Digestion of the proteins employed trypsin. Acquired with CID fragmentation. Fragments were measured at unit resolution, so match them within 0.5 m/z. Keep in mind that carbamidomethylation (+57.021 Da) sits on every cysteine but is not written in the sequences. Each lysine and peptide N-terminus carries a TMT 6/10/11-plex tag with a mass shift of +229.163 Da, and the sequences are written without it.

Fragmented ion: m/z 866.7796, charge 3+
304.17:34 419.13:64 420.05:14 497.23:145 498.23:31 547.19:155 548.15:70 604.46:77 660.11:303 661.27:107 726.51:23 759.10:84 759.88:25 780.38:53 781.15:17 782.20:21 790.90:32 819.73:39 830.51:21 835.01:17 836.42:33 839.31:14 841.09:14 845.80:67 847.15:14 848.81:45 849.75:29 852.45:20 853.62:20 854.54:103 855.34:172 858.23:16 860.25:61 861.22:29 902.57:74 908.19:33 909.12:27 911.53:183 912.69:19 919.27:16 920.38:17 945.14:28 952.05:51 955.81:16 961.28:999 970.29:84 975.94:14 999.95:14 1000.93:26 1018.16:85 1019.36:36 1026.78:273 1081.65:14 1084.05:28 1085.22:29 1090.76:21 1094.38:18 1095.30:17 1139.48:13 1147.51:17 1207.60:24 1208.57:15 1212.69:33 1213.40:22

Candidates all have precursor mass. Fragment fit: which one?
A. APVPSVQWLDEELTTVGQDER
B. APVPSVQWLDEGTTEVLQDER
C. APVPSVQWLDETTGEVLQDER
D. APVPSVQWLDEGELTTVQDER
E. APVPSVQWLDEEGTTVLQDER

E

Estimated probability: 99%
Fragment ions: 304.17 [y2], 419.13 [y3], 547.19 [y4], 660.11 [y5], 759.10 [y6], 860.25 [y7], 961.28 [y8], 1018.16 [y9], 845.80 [y14^2], 497.23 [b3], 780.38 [b6], 908.19 [b7], 1207.60 [b9], 790.90 [b12^2], 970.29 [b16^2], 1026.78 [b17^2], 1212.69 [b20^2], 911.53 [b15-H2O^2], 420.05 [y3 iso1], 498.23 [b3 iso1], 548.15 [y4 iso1], 661.27 [y5 iso1], 861.22 [y7 iso1], 1019.36 [y9 iso1], 1208.57 [b9 iso1]